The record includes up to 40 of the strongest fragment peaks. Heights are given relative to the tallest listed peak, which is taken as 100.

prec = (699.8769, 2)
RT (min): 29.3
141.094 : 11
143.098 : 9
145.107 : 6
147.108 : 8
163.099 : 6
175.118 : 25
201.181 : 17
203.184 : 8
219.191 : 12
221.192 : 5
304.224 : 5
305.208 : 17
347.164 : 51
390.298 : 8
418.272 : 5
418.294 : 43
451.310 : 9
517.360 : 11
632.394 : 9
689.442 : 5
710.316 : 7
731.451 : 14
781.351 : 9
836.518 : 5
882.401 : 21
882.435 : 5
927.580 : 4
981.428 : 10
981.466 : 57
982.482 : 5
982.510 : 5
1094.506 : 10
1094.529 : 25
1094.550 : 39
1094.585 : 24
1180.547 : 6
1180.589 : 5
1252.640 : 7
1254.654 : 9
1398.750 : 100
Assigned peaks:
mz,ion
175.118,y1 +R
347.164,y3 +GD
710.316,y6 +FTD
781.351,y7 +A
882.401,y8 +T
981.466,y9 +V
418.294,b1 +(itraq8)-I
517.360,b2 +V
689.442,b4 +TA
836.518,b5 +F
390.298,a1
1398.750,precursor
Proposed sequence: (itraq8)-IVTAFTDGDR (confident, 99%)
Modifications: an iTRAQ 8-plex tag on the N-terminus; Molecular formula: C54[13C]7H99N16[15N]O20; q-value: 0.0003; Precursor neutral mass: 1397.739 Da

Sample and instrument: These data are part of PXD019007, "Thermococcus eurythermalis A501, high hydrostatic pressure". The analysed material came from Thermococcus eurythermalis. Experimental condition: strain: A501; material: cells; medium: Thermococcales rich medium; genome: CP008887-CP008888. Digestion of the proteins employed trypsin. Mass spectrometer: TripleTOF 5600.